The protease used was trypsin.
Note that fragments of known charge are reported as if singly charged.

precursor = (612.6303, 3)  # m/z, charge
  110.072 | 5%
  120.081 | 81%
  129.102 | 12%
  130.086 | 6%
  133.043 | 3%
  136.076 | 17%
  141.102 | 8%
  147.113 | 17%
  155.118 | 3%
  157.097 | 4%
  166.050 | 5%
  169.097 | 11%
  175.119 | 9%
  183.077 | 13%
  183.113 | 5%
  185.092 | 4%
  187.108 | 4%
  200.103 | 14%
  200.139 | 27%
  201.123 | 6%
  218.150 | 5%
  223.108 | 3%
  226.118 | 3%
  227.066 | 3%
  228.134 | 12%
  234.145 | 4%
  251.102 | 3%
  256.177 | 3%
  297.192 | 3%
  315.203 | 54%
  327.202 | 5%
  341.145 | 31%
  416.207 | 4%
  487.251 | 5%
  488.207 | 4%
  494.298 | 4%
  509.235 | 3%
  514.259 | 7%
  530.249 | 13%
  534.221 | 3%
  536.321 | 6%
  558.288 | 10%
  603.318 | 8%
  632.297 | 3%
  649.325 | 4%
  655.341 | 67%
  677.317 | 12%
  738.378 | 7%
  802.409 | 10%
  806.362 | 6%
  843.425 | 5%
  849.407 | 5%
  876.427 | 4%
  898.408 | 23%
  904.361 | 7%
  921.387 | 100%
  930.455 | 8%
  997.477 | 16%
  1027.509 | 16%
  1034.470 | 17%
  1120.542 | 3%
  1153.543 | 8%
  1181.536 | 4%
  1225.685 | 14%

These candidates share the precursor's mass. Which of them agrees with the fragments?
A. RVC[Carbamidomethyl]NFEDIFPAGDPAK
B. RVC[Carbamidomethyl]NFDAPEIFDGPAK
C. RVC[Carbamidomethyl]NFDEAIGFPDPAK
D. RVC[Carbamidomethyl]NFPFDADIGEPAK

RVC[Carbamidomethyl]NFEDIFPAGDPAK, labeled A. b and y ions that find a matching peak: 15 for A, 8 for B, 8 for C and 7 for D.

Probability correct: 99%
Peak annotations: 120.08 -> b(2)-NH3++, 129.10 -> y(1)-H2O, 130.09 -> y(1)-NH3, 133.04 -> imm C(cam), 141.10 -> int PA-CO, 147.11 -> y(1), 169.10 -> int PA, 200.14 -> y(2)-H2O, 201.12 -> y(2)-NH3, 218.15 -> y(2), 226.12 -> int PAG, 256.18 -> b(2), 297.19 -> y(3)-H2O, 315.20 -> y(3), 341.15 -> int PAGD, 416.21 -> b(3), 487.25 -> y(5), 509.24 -> int PAGDPA, 530.25 -> b(4), 558.29 -> y(6), 649.33 -> a(5), 655.34 -> y(7), 677.32 -> b(5), 802.41 -> y(8), 806.36 -> b(6), 904.36 -> b(7)-NH3, 921.39 -> b(7), 1034.47 -> b(8), 1153.54 -> a(9), 1181.54 -> b(9)